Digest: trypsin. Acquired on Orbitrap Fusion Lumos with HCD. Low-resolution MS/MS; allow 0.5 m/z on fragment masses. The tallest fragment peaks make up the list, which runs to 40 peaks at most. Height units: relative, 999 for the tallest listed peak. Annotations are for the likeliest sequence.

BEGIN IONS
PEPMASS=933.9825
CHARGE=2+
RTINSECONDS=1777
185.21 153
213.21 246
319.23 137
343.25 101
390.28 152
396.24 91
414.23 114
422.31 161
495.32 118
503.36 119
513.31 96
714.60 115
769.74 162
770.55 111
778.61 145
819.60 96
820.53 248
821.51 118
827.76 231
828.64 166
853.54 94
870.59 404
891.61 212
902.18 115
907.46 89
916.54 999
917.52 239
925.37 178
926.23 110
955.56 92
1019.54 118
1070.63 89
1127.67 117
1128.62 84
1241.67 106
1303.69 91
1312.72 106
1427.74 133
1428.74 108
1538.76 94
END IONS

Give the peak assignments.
{"319.23": "y3", "390.28": "y4", "503.36": "y5", "820.53": "y8", "1070.63": "y10", "1127.67": "y11", "1241.67": "y12", "1312.72": "y13", "1427.74": "y14", "714.60": "y14++", "778.61": "y15++", "213.21": "b2", "1538.76": "y15-NH3", "422.31": "b4-H2O", "185.21": "a2", "916.54": "b9-H2O or y9-NH3", "925.37": "prec-H2O++", "821.51": "y8 M+1", "1128.62": "y11 M+1", "1428.74": "y14 M+1"}

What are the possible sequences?
VLVQDANGHISTELAGDK (99%)

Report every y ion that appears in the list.
y3, y4, y5, y8, y10, y11, y12, y13, y14 and y15.

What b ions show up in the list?
b2.

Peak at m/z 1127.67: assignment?
At m/z 1127.67: y11, corresponding to the last 11 residues (GHISTELAGDK), charge 1+.